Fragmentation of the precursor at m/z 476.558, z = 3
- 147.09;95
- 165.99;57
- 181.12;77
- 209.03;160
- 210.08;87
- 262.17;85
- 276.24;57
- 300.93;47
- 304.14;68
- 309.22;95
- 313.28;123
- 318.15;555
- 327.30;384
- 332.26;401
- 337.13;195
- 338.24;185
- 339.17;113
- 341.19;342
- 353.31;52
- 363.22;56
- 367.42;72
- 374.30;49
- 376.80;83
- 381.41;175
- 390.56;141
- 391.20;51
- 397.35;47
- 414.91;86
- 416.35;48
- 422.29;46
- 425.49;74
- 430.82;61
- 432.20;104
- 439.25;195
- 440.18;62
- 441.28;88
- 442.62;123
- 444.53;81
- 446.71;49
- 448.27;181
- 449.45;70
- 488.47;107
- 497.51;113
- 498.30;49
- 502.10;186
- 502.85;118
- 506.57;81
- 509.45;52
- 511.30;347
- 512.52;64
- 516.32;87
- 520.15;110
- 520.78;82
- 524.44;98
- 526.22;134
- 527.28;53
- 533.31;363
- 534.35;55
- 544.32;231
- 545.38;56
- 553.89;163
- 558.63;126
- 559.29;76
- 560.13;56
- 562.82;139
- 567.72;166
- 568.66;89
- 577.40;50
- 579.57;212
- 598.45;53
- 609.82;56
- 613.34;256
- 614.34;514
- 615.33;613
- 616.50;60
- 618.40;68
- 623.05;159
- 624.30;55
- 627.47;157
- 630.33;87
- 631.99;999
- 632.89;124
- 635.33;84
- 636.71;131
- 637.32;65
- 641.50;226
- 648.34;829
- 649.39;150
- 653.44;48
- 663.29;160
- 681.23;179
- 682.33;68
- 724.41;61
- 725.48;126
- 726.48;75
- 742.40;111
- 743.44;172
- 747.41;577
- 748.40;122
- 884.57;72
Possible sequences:
  (fo)-HSQYHVDGSLEK	very likely, 85%
  anything else	long shot, 15%
Modifications: formylation on the N-terminus
Elemental formula: C61H90N18O22
Monoisotopic mass: 1426.6477 Da
Intensity explained: 41%
Bonds covered: 10 of 11
Organism: Mus musculus
Measured neutral mass: 1426.652 Da
Fragment annotation: y1 at 147.09 | y2 at 276.24 | y5 at 533.31 | y6 at 648.34 | y7 at 747.41 | y7^2 at 374.30 | y8 at 884.57 | y9^2 at 524.44 | y11^2 at 631.99 | b1 at 165.99 | b4 at 544.32 | b5 at 681.23 | b5^2 at 341.19 | b7^2 at 448.27 | b8^3 at 318.15 | b9^2 at 520.15 | b11^2 at 641.50 | b3-H2O at 363.22 | b4-H2O at 526.22 | b5-H2O at 663.29 | b9-H2O^2 at 511.30 | y5 M+1 at 534.35 | b4 M+1 at 545.38 | y6 M+1 at 649.39 | b5 M+1 at 682.33 | y7 M+1 at 748.40

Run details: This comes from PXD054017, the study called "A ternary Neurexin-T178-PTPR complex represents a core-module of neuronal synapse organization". Species listed for the study: Mus musculus and Rattus norvegicus. Experimental condition: material: brain membrane fraction; treatment: affinity purification with anti-NRX1-3; method: Orbitrap Elite, CID top10. Proteolytic enzyme: trypsin. The peptide ions were fragmented by CID. Low-resolution MS/MS; allow 0.5 m/z on fragment masses.